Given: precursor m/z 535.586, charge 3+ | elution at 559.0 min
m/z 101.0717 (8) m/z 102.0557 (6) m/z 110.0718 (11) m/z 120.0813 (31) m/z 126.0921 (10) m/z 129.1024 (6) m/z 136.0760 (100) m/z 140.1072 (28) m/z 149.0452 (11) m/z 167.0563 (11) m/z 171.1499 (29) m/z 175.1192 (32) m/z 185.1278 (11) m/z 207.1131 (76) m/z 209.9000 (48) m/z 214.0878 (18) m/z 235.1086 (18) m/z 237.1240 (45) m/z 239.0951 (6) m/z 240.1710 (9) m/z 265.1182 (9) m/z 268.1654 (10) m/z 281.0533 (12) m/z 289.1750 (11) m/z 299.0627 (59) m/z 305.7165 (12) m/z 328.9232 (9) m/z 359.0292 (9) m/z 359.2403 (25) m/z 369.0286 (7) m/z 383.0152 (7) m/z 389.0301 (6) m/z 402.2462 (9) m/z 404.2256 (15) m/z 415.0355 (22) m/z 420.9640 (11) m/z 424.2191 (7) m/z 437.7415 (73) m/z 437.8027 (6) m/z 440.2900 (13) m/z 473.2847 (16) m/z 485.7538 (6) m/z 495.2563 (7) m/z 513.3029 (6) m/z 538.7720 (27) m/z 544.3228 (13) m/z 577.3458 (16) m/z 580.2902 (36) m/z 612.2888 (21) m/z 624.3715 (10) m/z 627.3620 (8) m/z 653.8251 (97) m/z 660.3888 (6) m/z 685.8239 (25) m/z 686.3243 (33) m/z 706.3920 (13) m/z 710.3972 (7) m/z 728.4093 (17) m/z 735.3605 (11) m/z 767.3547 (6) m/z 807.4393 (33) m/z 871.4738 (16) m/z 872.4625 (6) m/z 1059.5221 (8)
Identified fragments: 102.0557 -> immonium E, 120.0813 -> immonium F, 136.0760 -> immonium Y, 175.1192 -> y1, 207.1131 -> a2, 235.1086 -> b2, 359.2403 -> y2, 437.7415 -> y6++, 495.2563 -> y7++, 538.7720 -> y8++, 580.2902 -> y9-CH4SO++, 612.2888 -> y9++, 653.8251 -> y10-CH4SO++, 685.8239 -> y10++, 686.3243 -> y10++ isotope, 735.3605 -> y11-CH4SO++, 767.3547 -> y11++
Top hit: AYFM[+15.9949]SDTREEK[+56.0262]R 0.90
Intensity explained: 48% | Cleavages seen: 8 of 11 | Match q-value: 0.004 | Protein match: Secretogranin-1 (CHGB, P05060) | Position in protein: 428-439 | Taxon: Homo sapiens | Neutral mass: 1603.736 Da

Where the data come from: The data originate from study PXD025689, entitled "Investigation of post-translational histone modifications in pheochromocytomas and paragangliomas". The sample analysed here came from Homo sapiens. Experimental condition: extract: histone enrichment, propionylation and phenyl isocyanate derivatisation. Digest: trypsin. The mass spectrometer used for acquisition was Q Exactive HF.